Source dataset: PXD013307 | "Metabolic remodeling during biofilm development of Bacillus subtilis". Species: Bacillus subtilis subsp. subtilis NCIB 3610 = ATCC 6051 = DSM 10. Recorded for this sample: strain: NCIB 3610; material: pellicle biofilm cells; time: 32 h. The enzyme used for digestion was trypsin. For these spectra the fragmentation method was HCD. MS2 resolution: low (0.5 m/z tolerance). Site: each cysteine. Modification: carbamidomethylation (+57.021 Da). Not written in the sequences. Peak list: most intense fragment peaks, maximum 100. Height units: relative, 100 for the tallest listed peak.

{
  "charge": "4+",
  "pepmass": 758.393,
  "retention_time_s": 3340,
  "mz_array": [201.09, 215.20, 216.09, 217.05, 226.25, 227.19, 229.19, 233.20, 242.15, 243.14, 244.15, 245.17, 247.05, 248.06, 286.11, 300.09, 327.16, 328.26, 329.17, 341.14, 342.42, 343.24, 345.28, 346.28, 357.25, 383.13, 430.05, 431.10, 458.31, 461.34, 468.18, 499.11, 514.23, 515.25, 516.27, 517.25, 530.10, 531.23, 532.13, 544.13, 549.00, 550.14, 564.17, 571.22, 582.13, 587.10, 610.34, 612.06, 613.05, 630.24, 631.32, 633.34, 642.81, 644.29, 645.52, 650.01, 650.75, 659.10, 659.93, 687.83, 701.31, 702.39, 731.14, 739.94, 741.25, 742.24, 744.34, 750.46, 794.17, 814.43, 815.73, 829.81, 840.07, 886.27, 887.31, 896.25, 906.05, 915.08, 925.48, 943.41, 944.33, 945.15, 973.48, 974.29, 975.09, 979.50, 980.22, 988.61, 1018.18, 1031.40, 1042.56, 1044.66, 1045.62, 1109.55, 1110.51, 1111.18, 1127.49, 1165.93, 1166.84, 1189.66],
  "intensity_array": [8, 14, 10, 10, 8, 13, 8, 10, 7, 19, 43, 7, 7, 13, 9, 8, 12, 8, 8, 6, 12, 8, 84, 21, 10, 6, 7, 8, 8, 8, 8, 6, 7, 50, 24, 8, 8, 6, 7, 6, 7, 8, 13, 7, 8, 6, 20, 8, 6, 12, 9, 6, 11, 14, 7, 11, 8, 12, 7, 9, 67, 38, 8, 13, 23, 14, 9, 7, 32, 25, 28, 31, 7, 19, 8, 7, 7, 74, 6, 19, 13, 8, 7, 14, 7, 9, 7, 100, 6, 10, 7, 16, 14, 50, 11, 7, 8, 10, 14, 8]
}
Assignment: LATYTKDDAFDHHAAIGFIELWGLPTK
Posterior probability: 0.99
Lower-ranked matches: none in contention
PTMs: none | Chemical formula: C142H208N34O40 | Intensity explained: 30% | Bond coverage: 11 of 26 | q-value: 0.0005 | From protein: Argininosuccinate synthase (argG, O34347) | Residues: 364-390 | Species: Bacillus subtilis
Assigned peaks:
345.28,y_3
701.31,y_6
515.25,y_5
702.39,y_6 13C
794.17,b_14(2+)
829.81,b_15(2+)
814.43,y_7
943.41,y_8
1044.66,b_19(2+)
248.06,y_2
944.33,y_8 13C
327.16,y_3-18
286.11,b_3
458.31,y_4
550.14,b_5
431.10,b_4-18
532.13,b_5-18
925.48,y_8-18